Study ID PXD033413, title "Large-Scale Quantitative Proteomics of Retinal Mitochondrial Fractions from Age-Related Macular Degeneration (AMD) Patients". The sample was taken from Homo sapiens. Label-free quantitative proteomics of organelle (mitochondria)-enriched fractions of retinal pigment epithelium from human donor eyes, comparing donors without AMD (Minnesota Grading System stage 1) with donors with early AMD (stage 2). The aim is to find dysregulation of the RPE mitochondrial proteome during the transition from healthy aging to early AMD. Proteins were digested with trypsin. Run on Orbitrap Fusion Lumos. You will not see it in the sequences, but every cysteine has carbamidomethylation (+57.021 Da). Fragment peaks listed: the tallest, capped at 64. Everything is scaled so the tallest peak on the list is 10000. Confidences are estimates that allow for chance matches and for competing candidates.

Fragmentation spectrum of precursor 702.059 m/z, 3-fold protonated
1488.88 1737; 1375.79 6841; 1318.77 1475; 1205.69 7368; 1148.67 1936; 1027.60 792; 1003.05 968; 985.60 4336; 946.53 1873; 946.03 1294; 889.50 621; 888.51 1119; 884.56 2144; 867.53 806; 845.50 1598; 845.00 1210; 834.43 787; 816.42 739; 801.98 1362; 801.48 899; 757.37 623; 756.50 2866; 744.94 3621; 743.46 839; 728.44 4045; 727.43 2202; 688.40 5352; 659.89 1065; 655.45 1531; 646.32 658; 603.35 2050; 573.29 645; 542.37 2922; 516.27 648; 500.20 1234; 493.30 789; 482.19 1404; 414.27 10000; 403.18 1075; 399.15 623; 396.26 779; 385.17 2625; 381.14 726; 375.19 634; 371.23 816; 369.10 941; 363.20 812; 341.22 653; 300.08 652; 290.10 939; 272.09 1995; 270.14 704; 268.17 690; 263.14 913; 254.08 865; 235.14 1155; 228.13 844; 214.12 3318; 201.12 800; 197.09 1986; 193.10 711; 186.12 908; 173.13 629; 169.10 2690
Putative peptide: VLQEPLLHDIRKSVDWR (prob. 60%)
Precursor neutral mass: 2103.155 Da
Fragment assignments: 341.22 = b3, 946.53 = y7, 1003.05 = y16^2